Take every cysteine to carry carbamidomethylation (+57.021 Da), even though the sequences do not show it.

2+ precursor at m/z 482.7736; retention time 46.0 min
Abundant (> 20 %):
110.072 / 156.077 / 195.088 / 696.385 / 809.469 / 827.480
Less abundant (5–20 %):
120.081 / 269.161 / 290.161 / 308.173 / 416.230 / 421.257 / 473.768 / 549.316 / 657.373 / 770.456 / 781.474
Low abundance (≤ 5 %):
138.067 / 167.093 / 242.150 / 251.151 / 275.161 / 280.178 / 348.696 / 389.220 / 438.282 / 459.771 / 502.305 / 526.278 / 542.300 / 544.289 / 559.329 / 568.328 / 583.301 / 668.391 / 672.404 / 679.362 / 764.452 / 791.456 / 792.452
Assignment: HGILQFLH, firm
Elemental formula: C46H69N13O10
Share of listed intensity explained: 96%
Cleavages seen: 7 of 7
Species: Homo sapiens
Measured neutral mass: 963.533 Da
Order not shown by the fragments: none
Annotation: 110.07 (imm H), 120.08 (imm F), 138.07 (y1-H2O), 156.08 (y1), 167.09 (a2), 195.09 (b2), 242.15 (int LQ), 251.15 (y2-H2O), 269.16 (y2), 275.16 (b5++), 280.18 (a3), 290.16 (b3-H2O), 308.17 (b3), 348.70 (b6++), 389.22 (int LQF), 416.23 (y3), 421.26 (b4), 473.77 (precursor-H2O++), 502.31 (int ILQF), 526.28 (y4-H2O), 544.29 (y4), 549.32 (b5), 657.37 (y5), 668.39 (a6), 679.36 (b6-NH3), 696.39 (b6), 770.46 (y6), 781.47 (a7), 791.46 (b7-H2O), 809.47 (b7), 827.48 (y7)

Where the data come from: Source organism: Homo sapiens. Precursor fragmentation: HCD.